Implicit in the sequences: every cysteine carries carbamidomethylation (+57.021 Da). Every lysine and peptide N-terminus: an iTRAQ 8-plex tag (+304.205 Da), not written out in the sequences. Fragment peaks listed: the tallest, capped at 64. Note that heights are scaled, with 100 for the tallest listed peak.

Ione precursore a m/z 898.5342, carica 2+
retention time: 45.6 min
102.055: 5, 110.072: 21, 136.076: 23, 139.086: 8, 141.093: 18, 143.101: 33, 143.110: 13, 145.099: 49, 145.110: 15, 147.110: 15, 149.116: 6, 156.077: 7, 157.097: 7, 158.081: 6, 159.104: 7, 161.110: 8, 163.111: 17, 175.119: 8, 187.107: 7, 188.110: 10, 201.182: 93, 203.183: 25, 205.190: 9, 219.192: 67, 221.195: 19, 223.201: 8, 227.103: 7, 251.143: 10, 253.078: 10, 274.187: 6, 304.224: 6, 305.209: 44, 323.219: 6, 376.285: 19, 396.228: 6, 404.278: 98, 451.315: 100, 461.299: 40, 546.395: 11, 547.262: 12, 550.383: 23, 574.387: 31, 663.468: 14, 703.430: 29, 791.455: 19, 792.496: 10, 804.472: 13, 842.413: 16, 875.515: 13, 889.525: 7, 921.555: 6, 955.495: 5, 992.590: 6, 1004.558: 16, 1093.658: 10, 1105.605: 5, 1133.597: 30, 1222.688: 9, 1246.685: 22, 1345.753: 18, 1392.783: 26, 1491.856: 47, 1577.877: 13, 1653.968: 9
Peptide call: VGIETAEELVK (near certain, 99%)
Modified residues: only the fixed ones
Molecular formula: C66[13C]14H138N18[15N]2O25
Error: -0.8 ppm
Backbone bonds with an ion: 10 of 10
Taxon: Penaeus vannamei
Neutral mass: 1795.054 Da
Residues the ladder does not order: none
What each peak is: 102.06: E immonium, 376.29: a1, 404.28: b1, 451.32: y1, 461.30: b2, 546.40: a3, 550.38: y2, 574.39: b3, 663.47: y3, 703.43: b4, 804.47: b5, 875.52: b6, 889.53: precursor-H2O^2, 921.56: y5, 992.59: y6, 1004.56: b7, 1105.61: a8, 1133.60: b8, 1222.69: y8, 1246.69: b9, 1345.75: b10, 1392.78: y10

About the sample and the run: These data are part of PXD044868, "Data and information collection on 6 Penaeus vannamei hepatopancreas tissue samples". The material is from Penaeus vannamei. Conditions of this sample: material: hepatopancreas; treatment: white spot syndrome virus infection; time: 12 h post infection. Digestion: trypsin. What were the spectra measured on? Q Exactive HF.